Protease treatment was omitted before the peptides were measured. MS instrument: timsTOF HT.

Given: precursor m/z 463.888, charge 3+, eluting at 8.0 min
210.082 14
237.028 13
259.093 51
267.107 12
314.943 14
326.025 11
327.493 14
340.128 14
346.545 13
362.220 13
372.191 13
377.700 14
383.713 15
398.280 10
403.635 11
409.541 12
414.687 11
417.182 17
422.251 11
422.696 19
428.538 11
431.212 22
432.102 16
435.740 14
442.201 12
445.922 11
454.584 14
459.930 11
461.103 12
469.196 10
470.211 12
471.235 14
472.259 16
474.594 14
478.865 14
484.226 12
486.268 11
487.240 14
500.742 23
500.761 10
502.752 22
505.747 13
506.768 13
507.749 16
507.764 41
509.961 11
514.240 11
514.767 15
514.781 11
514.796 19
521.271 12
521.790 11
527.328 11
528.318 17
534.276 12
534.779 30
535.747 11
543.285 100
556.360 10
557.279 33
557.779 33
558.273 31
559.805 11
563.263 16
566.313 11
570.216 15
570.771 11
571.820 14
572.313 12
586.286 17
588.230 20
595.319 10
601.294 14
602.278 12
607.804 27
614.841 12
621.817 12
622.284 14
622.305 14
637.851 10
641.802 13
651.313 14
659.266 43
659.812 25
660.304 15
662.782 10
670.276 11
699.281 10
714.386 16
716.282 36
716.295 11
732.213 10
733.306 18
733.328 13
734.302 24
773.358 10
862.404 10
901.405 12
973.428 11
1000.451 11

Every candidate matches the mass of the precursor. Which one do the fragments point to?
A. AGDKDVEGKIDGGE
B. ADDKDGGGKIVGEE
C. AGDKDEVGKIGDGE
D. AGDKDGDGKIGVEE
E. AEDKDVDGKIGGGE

Candidate D: AGDKDGDGKIGVEE.

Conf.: firm, 99%
Identified fragments: 259.093 is y2-H2O | 372.191 is b4 | 422.696 is b9 2+ | 507.749 is b11 2+ | 557.279 is b12 2+ | 557.779 is b12 2+ 13C | 659.266 is b7 | 659.812 is y13 2+ | 716.282 is b8